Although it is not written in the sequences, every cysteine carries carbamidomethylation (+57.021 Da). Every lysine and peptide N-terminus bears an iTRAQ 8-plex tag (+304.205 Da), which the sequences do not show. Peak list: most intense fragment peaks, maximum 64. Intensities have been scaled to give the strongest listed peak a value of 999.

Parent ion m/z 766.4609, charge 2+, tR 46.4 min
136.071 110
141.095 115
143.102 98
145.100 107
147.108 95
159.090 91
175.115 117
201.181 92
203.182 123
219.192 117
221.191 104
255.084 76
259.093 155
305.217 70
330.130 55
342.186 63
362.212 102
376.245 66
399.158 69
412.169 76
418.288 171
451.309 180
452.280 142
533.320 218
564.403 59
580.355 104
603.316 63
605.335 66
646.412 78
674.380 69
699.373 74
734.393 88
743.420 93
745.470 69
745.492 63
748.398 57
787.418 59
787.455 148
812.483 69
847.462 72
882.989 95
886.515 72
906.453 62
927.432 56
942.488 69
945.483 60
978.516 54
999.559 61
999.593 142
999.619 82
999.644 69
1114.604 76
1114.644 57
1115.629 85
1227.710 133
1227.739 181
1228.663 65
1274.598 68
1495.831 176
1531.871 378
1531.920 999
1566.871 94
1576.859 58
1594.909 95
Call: IDLVIASPLMR, probability 90%
Molecular formula: C62[13C]7H122N17[15N]O18S
Monoisotopic mass: 1530.9110 Da
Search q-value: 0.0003
Precursor neutral mass: 1530.907 Da
Residues whose order the peaks leave open: I5-R11
Peak annotations:
y7	787.455
y8	886.515
y9	999.593
y10	1114.644
b2	533.320
b3	646.412
b4	745.470
parent	1531.920

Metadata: Organism: Arachis hypogaea. Experimental condition: run type: fraction series; material: shell; extract: high-pH reversed-phase peptide fraction; itraq channels: mixed treatment conditions. The digesting enzyme was trypsin. Tandem mass spectra were obtained on TripleTOF 5600.